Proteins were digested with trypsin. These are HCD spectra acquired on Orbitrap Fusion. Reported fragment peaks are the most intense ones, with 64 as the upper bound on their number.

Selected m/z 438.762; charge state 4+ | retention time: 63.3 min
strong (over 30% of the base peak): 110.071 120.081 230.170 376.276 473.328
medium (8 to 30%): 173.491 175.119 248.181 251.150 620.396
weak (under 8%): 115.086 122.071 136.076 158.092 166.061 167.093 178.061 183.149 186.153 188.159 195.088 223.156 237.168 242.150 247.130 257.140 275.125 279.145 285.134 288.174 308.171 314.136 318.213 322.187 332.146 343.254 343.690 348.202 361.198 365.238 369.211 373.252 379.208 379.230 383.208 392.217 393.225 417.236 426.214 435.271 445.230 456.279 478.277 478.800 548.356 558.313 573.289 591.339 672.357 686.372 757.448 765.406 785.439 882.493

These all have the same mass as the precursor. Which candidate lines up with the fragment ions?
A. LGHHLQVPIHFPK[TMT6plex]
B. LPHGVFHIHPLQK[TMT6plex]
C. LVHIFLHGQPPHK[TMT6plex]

Option A.

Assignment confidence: almost certain, 99%
Assigned peaks: {"y1": 376.276, "y2": 473.328, "y2(2+)": 237.168, "y3": 620.396, "y4": 757.448, "y4(2+)": 379.230, "b3": 308.171, "b4": 445.230, "b5": 558.313, "b6": 686.372, "b6(2+)": 343.690, "b7": 785.439, "b7(2+)": 393.225, "b8": 882.493, "a4": 417.236, "int GH-CO": 167.093, "int GH": 195.088, "int HL-CO": 223.156, "int LQ": 242.150, "int HH-CO": 247.130, "int HL": 251.150, "int HF-CO": 257.140, "int HH": 275.125, "int HF": 285.134, "int GHH": 332.146, "int PIH": 348.202, "int HLQ": 379.208, "int HLQV": 478.277, "imm. H": 110.071, "imm. F": 120.081, "tag ion": 230.170}